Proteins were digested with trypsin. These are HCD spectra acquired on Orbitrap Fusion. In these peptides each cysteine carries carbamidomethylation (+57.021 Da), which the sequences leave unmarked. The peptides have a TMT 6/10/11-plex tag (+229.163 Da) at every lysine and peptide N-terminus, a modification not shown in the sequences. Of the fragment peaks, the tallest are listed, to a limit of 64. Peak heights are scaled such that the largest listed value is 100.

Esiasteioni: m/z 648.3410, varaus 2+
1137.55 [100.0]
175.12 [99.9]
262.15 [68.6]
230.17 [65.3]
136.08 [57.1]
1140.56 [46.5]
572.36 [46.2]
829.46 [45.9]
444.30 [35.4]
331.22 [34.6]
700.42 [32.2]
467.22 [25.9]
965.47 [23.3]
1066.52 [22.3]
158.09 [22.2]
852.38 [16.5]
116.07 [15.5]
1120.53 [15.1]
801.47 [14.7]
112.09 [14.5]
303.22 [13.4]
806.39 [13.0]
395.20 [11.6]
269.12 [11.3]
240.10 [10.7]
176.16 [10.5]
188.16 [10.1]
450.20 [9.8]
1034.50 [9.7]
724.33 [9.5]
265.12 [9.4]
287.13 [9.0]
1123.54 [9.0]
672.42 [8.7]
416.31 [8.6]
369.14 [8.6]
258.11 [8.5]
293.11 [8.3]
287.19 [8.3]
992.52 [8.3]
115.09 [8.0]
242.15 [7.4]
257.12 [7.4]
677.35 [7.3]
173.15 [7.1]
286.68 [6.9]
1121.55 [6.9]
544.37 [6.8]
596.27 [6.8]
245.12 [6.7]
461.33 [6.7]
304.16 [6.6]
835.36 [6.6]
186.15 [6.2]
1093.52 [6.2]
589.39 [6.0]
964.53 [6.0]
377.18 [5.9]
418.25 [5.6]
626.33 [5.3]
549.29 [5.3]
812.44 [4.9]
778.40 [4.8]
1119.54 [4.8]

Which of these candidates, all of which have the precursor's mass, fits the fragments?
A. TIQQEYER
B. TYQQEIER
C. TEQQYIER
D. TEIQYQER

Best fit: A
b and y ions matched to peaks: 13 for A, 6 for B, 6 for C and 6 for D.

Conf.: very strong
Fragment annotation: y1 at 175.12; cleaved tag at 230.17; imm. Y at 136.08; b3 at 572.36; b5 at 829.46; b2 at 444.30; b1 at 331.22; b4 at 700.42; y3 at 467.22; y7 at 965.47; y1-NH3 at 158.09; y6 at 852.38; a5 at 801.47; imm. R-NH3 at 112.09; a1 at 303.22; int QE-H2O at 240.10; y3-NH3 at 450.20; y5 at 724.33; int EY-CO at 265.12; y2-NH3 at 287.13; a4 at 672.42; a2 at 416.31; int QE at 258.11; int EY at 293.11; b6 at 992.52; int IQ at 242.15; int QQ at 257.12; a3 at 544.37; y4 at 596.27; y2 at 304.16; y6-NH3 at 835.36; a6 at 964.53; b5-NH3 at 812.44